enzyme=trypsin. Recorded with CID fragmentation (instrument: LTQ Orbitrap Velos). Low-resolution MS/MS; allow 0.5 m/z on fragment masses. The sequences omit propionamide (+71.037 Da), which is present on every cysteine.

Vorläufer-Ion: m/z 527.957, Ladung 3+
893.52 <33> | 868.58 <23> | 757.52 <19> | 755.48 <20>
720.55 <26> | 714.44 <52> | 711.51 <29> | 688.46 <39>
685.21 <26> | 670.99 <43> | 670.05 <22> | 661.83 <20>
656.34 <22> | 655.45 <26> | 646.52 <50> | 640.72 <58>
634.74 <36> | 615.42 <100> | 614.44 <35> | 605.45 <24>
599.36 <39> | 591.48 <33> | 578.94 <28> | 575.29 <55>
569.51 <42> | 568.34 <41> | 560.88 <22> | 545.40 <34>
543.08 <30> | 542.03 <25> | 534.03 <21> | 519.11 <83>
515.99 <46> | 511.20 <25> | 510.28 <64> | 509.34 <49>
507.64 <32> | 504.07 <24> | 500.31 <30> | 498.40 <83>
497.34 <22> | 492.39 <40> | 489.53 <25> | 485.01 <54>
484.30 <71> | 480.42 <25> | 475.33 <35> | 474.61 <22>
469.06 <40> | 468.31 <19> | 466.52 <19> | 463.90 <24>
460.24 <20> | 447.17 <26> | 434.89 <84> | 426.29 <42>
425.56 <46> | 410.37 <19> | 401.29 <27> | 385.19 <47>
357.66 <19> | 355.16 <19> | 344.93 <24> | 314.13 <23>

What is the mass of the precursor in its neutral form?
M = (m/z − 1.00728) × 3 = 1580.849 Da.

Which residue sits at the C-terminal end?
Residue: histidine (H).

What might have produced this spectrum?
{"AAVLAAASGITSAIATGH": "99%"}

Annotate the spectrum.
ion	m/z
y3	314.13
y4	385.19
y7	656.34
y8	757.52
y13++	578.94
y14++	614.44
y15++	670.99
y16++	720.55
b4	355.16
b5	426.29
b6	497.34
b7	568.34
b8	655.45
b11++	463.90
b14++	599.36
b15++	634.74
y5 or b12-H2O++	498.40
b12++ or y11++	507.64
b13++ or y12++	543.08